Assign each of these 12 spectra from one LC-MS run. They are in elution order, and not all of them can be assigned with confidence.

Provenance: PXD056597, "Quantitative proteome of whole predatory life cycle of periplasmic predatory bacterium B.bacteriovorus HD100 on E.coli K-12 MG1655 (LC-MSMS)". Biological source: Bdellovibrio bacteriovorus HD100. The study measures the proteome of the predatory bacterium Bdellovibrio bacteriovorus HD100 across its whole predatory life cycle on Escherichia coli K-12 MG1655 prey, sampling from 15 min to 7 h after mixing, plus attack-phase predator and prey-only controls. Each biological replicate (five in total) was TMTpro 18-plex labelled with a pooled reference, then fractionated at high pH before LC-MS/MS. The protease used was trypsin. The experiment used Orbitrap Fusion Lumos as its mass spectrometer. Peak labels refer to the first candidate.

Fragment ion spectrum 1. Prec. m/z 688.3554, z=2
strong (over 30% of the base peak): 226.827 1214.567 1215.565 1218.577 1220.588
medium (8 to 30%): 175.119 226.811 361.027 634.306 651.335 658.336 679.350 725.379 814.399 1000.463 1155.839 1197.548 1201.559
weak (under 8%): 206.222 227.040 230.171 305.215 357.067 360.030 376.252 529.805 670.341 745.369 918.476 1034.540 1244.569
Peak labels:
ion	m/z
y1	175.119
y6	651.335
y7	814.399
y9	1000.463
b1	376.252
b4	725.379
y6-NH3	634.306
parent-H2O^2	679.350
intact tag	305.215
Shortlist:
  [TMTpro]-AGEYPQGGHR (0.90)
Share of listed intensity explained: 17%
Cleavages seen: 4 of 9
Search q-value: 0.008

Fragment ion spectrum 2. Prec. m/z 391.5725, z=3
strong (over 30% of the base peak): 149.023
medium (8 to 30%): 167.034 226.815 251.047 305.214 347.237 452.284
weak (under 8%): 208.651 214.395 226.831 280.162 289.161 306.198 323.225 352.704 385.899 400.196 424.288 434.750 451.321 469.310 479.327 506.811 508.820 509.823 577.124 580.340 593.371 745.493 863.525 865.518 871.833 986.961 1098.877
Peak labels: none
Shortlist: no peptide assigned

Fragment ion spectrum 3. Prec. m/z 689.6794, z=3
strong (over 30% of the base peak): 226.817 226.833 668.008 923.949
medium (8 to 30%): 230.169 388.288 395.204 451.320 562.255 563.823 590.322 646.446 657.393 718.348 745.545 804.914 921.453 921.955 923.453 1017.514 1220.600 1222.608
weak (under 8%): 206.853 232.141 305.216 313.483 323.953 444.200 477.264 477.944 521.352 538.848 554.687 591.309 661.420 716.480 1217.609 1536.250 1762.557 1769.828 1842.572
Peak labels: none
Shortlist: no peptide assigned

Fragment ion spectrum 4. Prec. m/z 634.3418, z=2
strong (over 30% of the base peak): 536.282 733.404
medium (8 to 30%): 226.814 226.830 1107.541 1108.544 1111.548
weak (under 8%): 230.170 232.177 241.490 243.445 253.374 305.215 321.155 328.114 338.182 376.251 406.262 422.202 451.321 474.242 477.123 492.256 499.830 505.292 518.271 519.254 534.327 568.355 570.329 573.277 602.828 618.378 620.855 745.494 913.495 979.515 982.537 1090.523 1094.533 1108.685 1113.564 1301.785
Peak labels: none
Shortlist: unknown

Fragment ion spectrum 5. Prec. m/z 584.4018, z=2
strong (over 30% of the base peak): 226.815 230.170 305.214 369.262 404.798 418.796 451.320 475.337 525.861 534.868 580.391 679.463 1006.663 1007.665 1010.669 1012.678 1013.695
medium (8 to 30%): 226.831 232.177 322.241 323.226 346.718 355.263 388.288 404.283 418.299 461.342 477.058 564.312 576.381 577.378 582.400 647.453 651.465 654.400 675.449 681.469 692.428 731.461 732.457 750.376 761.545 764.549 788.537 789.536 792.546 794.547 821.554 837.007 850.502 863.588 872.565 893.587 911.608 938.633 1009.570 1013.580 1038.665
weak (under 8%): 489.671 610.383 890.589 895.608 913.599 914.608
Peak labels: none
Shortlist: no reliable match

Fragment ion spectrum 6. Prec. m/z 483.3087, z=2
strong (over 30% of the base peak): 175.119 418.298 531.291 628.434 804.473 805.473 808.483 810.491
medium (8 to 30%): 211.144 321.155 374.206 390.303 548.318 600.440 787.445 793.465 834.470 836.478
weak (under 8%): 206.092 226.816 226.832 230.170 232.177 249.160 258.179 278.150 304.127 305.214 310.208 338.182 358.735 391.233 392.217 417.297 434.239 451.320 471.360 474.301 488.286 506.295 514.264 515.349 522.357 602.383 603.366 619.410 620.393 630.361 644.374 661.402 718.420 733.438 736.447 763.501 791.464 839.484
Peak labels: none
Shortlist: not identified

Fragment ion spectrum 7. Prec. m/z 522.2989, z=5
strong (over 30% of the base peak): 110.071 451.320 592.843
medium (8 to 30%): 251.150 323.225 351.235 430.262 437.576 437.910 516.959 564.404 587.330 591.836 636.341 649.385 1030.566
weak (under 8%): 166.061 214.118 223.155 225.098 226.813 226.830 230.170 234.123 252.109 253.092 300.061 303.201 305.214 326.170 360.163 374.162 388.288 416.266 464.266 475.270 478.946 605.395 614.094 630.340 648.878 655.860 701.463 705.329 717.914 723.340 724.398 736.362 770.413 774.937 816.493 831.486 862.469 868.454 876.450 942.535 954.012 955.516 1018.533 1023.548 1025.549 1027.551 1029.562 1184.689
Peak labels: none
Shortlist: no peptide assigned

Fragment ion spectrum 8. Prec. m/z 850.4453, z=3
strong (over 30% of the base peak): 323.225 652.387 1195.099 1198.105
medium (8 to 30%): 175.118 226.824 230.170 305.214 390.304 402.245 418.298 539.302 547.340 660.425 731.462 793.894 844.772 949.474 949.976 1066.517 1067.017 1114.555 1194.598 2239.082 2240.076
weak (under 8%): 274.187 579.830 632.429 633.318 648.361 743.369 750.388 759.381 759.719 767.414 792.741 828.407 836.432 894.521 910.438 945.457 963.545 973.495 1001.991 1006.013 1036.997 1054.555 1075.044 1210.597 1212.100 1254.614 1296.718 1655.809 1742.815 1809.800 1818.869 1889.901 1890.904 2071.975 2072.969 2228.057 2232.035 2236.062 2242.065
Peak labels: none
Shortlist: no reliable match

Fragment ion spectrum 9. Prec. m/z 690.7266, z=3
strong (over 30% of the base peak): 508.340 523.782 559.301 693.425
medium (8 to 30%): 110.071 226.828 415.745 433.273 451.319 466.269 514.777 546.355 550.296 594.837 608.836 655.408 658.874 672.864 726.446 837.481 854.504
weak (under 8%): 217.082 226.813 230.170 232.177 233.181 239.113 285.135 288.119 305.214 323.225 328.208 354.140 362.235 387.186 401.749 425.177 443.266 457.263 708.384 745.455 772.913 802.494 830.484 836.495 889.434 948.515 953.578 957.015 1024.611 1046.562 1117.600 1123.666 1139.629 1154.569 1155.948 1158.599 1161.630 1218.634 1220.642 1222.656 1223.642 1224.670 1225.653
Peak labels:
ion	m/z
y1	451.319
y2	508.340
y3	655.408
y3^2	328.208
y4	726.446
y5	854.504
y6	953.578
y7	1024.611
y8	1139.629
b1	362.235
b2	433.273
b3	546.355
b4	693.425
b5	830.484
b5^2	415.745
b6^2	466.269
b7	1046.562
b7^2	523.782
b8	1117.600
b8^2	559.301
b9^2	608.836
b10^2	672.864
b11^2	708.384
y5-NH3	837.481
b6-H2O^2	457.263
b7-H2O^2	514.777
b8-H2O^2	550.296
b12-H2O^2	772.913
a5	802.494
internal TD	217.082
internal HT	239.113
internal FH	285.135
internal TDA	288.119
internal HTD	354.140
internal TDAV	387.186
internal HTDA	425.177
Imm-H	110.071
intact tag	305.214
Shortlist:
  [TMTpro]-GALFHTDAVQAFGK[TMTpro] (0.99)
Share of listed intensity explained: 84%
Cleavages seen: 13 of 13
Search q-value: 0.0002

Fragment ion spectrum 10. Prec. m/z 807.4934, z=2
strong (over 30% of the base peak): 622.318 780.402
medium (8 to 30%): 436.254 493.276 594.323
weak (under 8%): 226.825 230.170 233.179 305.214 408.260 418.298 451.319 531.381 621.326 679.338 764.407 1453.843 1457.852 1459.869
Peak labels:
ion	m/z
y1	451.319
b1	418.298
b2	531.381
intact tag	305.214
Shortlist:
  [TMTpro]-LIASMETLK[TMTpro] (0.90)
Share of listed intensity explained: 4%
Cleavages seen: 3 of 8
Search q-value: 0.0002

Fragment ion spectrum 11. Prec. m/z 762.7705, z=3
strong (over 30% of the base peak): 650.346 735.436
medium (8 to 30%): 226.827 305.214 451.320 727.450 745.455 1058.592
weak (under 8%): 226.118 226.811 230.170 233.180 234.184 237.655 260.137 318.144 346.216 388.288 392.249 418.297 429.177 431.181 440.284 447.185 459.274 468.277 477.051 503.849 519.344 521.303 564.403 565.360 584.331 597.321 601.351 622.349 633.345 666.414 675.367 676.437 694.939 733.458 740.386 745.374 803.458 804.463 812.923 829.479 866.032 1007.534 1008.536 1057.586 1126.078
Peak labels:
ion	m/z
y1	451.320
y2	564.403
b1	418.297
b2	519.344
b3	666.414
b4	829.479
b6	1057.586
b8^2	633.345
intact tag	305.214
Shortlist:
  [TMTpro]-LTFYLDHATEQVLK[TMTpro] (0.90)
Share of listed intensity explained: 12%
Cleavages seen: 8 of 13
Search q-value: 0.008

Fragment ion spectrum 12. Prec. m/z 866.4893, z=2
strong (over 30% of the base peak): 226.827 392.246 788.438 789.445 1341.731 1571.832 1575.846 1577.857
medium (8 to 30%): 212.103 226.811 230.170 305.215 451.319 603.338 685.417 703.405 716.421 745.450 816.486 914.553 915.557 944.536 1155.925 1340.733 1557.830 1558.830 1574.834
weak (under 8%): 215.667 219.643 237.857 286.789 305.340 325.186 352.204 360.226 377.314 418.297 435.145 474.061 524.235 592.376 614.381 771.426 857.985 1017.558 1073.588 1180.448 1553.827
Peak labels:
ion	m/z
y6	788.438
y11	1340.733
b1	392.246
b3	603.338
b4	716.421
b6	944.536
b11	1557.830
y6-NH3	771.426
parent-NH3^2	857.985
intact tag	305.215
b11 13C	1558.830
Shortlist:
  [TMTpro]-SPNILDQWVLSR (0.90)
Share of listed intensity explained: 20%
Cleavages seen: 5 of 11
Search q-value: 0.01